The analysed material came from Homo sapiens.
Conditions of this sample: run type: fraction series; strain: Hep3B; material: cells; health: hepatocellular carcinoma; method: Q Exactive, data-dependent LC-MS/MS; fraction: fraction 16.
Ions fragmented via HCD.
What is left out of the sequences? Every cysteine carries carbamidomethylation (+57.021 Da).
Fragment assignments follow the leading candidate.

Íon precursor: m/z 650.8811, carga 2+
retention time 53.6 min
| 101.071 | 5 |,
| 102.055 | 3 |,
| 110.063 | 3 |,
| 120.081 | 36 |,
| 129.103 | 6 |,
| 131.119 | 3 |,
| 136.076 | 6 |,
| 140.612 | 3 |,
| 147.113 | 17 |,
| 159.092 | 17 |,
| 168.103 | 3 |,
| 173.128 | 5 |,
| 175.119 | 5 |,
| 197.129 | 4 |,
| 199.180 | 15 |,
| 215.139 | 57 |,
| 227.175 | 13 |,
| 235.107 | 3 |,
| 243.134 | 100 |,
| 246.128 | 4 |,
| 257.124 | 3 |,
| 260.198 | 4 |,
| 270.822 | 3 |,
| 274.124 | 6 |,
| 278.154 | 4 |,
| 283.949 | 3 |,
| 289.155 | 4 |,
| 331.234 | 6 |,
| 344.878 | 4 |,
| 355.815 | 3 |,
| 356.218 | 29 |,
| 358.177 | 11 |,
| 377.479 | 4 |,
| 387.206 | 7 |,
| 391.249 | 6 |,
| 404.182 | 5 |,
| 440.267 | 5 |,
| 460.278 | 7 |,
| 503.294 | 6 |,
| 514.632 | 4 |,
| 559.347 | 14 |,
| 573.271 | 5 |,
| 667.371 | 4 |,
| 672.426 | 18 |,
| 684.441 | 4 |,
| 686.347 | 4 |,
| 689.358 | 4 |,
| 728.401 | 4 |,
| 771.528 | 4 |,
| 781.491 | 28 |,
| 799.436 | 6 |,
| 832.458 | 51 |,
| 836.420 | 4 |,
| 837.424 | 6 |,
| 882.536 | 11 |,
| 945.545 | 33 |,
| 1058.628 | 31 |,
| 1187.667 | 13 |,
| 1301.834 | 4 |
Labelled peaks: y1 +K = 147.11, y2 +L = 260.20, y3 +A = 331.23, y4 +E = 460.28, y5 +V = 559.35, y6 +I = 672.43, y7 +C = 832.46, y8 +L = 945.55, y9 +L = 1058.63, y10 +E = 1187.67, b2 +IE = 243.13, b3 +L = 356.22, y1-H2O = 129.10, a2 = 215.14, int. LL-CO = 199.18, int. LL = 227.18, int. LC-CO = 246.13, int. LC = 274.12, int. LLC = 387.21, imm. E = 102.06
Peptide: IELLCIVEALK - confident, 99%
Monoisotopic mass: 1299.7472 Da | Bond coverage: 10 of 10 | Protein: CD2-associated protein (CD2AP, Q9Y5K6) | Organism: Homo sapiens | Order not fixed by the main ion series: none